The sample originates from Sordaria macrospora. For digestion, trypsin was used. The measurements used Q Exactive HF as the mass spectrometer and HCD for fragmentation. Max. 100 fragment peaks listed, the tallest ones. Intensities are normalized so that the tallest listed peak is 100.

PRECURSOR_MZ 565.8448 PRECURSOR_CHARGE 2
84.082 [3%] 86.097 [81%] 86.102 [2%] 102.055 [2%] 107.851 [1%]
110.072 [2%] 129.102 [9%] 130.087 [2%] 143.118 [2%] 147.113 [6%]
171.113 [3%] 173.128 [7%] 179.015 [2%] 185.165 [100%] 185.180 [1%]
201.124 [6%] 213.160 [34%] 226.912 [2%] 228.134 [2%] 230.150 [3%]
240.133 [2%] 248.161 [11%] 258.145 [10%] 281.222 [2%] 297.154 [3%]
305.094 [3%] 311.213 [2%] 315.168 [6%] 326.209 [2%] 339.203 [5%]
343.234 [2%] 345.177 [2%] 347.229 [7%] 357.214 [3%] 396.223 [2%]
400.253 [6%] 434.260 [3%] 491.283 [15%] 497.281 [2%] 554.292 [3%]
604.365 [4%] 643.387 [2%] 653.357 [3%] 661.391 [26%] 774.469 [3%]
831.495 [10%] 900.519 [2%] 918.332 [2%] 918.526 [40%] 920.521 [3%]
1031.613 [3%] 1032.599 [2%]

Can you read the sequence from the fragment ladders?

Precursor record: m/z 565.8448 | charge 2+ | neutral mass 1129.675 Da.

y series, C-terminal residue first, counted from water plus a proton (19.018):
y1 147.113: +128.095 = K
y2 248.161: +101.048 = T
y3 347.229: +99.068 = V
y4 434.260: +87.031 = S
y5 491.283: +57.023 = G
y6 604.365: +113.082 = L/I
y7 661.391: +57.026 = G
y8 774.469: +113.078 = L/I
y9 831.495: +57.026 = G
y10 918.526: +87.031 = S
y11 1031.613: +113.087 = L/I
Last y ion to MH+: 99.07 = V

We read the b series from the N-terminus, starting from a proton (1.007):
b2 213.160: +212.153 = a gap that fits L/I + V (order open)
b4 357.214: +144.054 = a gap that fits G + S (order open)

The spectrum is assigned to VLSGLGLGSVTK, calculated mass 1129.671 Da. Caveat: nothing in these steps tells L from I.

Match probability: 99%
Ion assignments:
- a(2), 185.165
- immonium L/I, 86.097
- y(10), 918.526
- b(2), 213.160
- y(7), 661.391
- y(5), 491.283
- y(2), 248.161
- y(9), 831.495
- internal-LSG, 258.145
- y(1)-H2O, 129.102
- y(3), 347.229
- internal-LS-CO, 173.128
- internal-SGLG, 315.168
- y(1), 147.113
- internal-LS, 201.124
- b(4)-H2O, 339.203
- y(6), 604.365
- y(4), 434.260
- b(4), 357.214
- y(8), 774.469
- immonium K-NH3, 84.082
- y(2)-H2O, 230.150
- internal-GL, 171.113
- y(11), 1031.613
- internal-GL-CO, 143.118
- y(10)-H2O, 900.519
- internal-LSG-H2O, 240.133
- y(1)-NH3, 130.087
- internal-GLG, 228.134
- internal-GSVT, 345.177